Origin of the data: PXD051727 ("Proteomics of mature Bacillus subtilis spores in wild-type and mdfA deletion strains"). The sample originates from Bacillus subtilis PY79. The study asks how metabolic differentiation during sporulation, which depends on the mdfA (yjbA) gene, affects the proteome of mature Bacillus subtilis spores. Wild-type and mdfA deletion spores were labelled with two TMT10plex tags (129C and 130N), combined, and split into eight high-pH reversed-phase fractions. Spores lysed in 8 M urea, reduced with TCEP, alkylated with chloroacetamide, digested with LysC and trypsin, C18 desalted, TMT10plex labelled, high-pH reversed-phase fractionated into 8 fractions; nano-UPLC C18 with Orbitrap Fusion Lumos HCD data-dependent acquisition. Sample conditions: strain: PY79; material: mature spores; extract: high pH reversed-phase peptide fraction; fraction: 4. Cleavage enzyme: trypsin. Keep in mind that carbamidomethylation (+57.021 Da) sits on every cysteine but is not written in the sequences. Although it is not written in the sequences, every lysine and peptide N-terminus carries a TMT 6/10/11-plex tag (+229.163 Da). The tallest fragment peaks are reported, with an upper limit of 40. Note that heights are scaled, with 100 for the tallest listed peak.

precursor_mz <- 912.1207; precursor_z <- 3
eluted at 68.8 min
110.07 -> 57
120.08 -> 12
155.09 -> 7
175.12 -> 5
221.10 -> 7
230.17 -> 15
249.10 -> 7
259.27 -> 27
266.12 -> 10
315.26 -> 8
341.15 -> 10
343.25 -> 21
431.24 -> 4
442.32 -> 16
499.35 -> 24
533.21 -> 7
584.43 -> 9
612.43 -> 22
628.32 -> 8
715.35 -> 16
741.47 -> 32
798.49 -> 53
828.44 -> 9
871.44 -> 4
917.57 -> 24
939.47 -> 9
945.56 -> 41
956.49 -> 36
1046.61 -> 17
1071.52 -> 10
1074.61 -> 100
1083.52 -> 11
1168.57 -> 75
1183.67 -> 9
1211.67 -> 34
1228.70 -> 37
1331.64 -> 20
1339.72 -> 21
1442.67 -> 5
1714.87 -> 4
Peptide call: LVGLEGFEHQYPDQLSGGM(+15.99)QQR
Match confidence: 0.99
Mods: oxidation on M19
Molecular formula: C116[13C]4H185N32[15N]O38S
Calculated monoisotopic mass: 2733.3384 Da
Explained intensity: 86%
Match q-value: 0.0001
Protein match: Glycine betaine transport ATP-binding protein OpuAA (opuAA, P46920)
Taxon: Bacillus subtilis
Measured neutral mass: 2733.340 Da
Order not fixed by the main ion series: Y11-D13, Q14-M19
Ions assigned:
110.07: immonium H
120.08: immonium F
175.12: y1
230.17: intact tag
266.12: internal HQ
315.26: a1
341.15: internal PDQ
343.25: b1
431.24: y3
442.32: b2
499.35: b3
584.43: a4
612.43: b4
628.32: y6-CH4SO
715.35: y7-CH4SO
741.47: b5
798.49: b6
828.44: y8-CH4SO
917.57: a7
945.56: b7
956.49: y9-CH4SO
1046.61: a8
1071.52: y10-CH4SO
1074.61: b8
1168.57: y11-CH4SO
1183.67: a9
1211.67: b9
1331.64: y12-CH4SO
1339.72: b10
1714.87: b13